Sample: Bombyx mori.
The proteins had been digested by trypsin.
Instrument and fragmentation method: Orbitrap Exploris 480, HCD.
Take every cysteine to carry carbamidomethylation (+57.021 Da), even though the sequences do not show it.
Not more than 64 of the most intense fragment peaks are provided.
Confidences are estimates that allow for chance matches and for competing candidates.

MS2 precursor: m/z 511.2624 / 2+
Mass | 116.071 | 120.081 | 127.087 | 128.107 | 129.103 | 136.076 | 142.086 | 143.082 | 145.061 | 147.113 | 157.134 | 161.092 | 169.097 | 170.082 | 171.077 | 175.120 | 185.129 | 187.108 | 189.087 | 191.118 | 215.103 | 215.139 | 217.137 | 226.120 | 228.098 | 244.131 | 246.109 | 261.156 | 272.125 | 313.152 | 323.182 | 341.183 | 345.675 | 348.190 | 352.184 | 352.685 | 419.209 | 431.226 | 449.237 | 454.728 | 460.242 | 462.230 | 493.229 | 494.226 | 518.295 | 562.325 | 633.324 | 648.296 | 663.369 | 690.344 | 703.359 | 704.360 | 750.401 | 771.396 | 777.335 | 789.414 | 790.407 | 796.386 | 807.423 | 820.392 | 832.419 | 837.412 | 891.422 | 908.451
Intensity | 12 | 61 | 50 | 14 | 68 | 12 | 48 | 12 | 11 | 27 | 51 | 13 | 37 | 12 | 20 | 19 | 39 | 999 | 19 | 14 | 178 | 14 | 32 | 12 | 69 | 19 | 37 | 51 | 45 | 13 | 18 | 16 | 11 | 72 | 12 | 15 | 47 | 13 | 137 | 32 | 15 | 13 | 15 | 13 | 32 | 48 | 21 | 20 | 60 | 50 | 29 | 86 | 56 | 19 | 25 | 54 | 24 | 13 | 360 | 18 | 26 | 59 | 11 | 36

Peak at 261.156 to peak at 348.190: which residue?
The gap amounts to 87.034; the matching residue is serine (S) at residue mass 87.032.

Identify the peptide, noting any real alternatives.
DVGSTITSNK (prob. 99%)

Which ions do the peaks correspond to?
129.103	y1-H2O
145.061	internal GS
147.113	y1
161.092	internal ST-CO
171.077	internal ST-H2O
187.108	a2
189.087	internal ST
215.103	b2
215.139	internal TI
228.098	internal GST-H2O
244.131	a3
246.109	internal GST
261.156	y2
272.125	b3
323.182	y6-H2O 2+
348.190	y3
431.226	y4-H2O
449.237	y4
562.325	y5
663.369	y6
750.401	y7
789.414	y8-H2O
807.423	y8

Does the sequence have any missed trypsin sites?
None were missed.

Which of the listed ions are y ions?
y1, y2, y3, y4, y5, y6, y7 and y8.

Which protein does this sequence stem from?
Heat shock protein hsp20.1 (Hsp20.1, Q5R1P6), residues 55 to 64.